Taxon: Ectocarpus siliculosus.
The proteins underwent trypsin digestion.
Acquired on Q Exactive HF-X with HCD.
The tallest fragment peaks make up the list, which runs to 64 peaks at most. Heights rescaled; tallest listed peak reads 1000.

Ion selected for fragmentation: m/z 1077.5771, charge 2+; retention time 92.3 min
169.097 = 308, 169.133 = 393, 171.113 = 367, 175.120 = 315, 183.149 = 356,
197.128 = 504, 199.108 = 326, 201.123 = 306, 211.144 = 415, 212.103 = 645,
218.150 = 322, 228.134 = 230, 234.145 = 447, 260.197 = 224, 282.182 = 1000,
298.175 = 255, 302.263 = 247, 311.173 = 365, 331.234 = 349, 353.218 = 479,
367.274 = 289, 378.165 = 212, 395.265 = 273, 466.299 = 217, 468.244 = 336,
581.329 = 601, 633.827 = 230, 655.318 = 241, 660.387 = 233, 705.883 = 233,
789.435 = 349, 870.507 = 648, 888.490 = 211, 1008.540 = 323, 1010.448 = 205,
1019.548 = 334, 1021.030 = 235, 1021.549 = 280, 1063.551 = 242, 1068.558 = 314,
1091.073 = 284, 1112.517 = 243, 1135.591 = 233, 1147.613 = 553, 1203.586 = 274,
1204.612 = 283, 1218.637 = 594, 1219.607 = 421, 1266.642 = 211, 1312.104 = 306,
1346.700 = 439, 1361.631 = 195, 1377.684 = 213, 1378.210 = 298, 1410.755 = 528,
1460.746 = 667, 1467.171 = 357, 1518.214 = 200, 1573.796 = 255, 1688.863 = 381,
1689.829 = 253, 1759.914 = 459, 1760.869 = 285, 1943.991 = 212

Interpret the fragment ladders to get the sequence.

The precursor m/z of 1077.5771 at charge 2+ translates to a neutral mass of 2153.140 Da.

y ions: C-terminus first, starting mass water plus a proton (19.018):
y2 218.150: +199.132 = maybe A + K; order not shown
y3 331.234: +113.084 = L/I
y(n) 660.387: +329.153 = residues not identified by this step
y(n) 789.435: +129.048 = E
y(n) 888.490: +99.055 = V
y(n) 1019.548: +131.058 = M
y(n) 1147.613: +128.065 = Q
y(n) 1218.637: +71.024 = A
y(n) 1346.700: +128.063 = Q
y(n) 1460.746: +114.046 = N
y(n) 1688.863: +228.117 = maybe D + L/I, or E + V; order not shown
y(n) 1759.914: +71.051 = A
Between the last y ion and the whole peptide (MH+): 394.23 = residues not identified by this step

b series (read from the N-terminus; start 1.007, a proton):
b2 211.144: +210.137 = maybe L/I + P; order not shown
b3 282.182: +71.038 = A
b4 395.265: +113.083 = L/I
b5 466.299: +71.034 = A
b6 581.329: +115.030 = D
b(n) 1135.591: +554.262 = residues not identified by this step
b(n) 1266.642: +131.051 = M

The complement of y 1460.746 lies 113.08 from b 581.329: L/I

These steps get as far as <gap 210.137>ALADLNQAQMVE<gap 329.153>L<gap 199.132>, leaving the gaps open. Read L as L or I.

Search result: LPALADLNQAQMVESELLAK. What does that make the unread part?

LP weighs 210.137, for the gap of 210.137.
SEL weighs 329.159, for the gap of 329.153.
AK weighs 199.132, for the gap of 199.132.
Its calculated mass is 2153.140 Da, and the precursor gives 2153.140.

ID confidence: 99%
Assigned peaks: 218.150 y2, 331.234 y3, 660.387 y6, 789.435 y7, 888.490 y8, 1019.548 y9, 1147.613 y10, 1218.637 y11, 1346.700 y12, 1460.746 y13, 1573.796 y14, 1688.863 y15, 1759.914 y16, 1943.991 y18, 1021.030 y19++, 211.144 b2, 282.182 b3, 395.265 b4, 466.299 b5, 581.329 b6, 1135.591 b11, 1266.642 b12, 201.123 y2-NH3, 870.507 y8-H2O, 183.149 a2, 1068.558 precursor-H2O++, 169.097 int. PA, 228.134 int. LN, 353.218 int. PALA, 468.244 int. PALAD